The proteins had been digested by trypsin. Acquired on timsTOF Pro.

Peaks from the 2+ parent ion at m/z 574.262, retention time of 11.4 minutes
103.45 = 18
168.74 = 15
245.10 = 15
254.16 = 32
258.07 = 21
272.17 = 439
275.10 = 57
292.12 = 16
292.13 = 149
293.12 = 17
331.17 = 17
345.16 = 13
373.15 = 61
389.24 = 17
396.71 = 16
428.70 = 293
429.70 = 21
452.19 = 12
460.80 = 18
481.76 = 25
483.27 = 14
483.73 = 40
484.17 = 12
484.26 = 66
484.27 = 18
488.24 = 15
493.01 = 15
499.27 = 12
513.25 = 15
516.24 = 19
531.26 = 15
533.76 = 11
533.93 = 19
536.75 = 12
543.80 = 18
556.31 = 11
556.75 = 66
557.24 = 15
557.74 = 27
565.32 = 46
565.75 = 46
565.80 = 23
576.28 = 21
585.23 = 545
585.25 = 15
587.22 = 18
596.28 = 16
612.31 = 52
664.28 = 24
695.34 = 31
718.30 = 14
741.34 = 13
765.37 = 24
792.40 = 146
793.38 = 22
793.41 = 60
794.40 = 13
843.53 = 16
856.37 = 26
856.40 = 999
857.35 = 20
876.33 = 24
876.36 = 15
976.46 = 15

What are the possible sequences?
{"YQPM[Oxidation]QPN[Deamidated]PR": "fairly high"}

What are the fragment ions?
[(272.17, "y2"), (484.26, "y4"), (612.31, "y5"), (856.40, "y7"), (428.70, "y7(2+)"), (292.13, "b2"), (664.28, "b5"), (876.36, "b7"), (254.16, "y2-18"), (396.71, "y7-64(2+)"), (275.10, "b2-17"), (565.75, "p-17(2+)"), (245.10, "int(PM[Oxidation])")]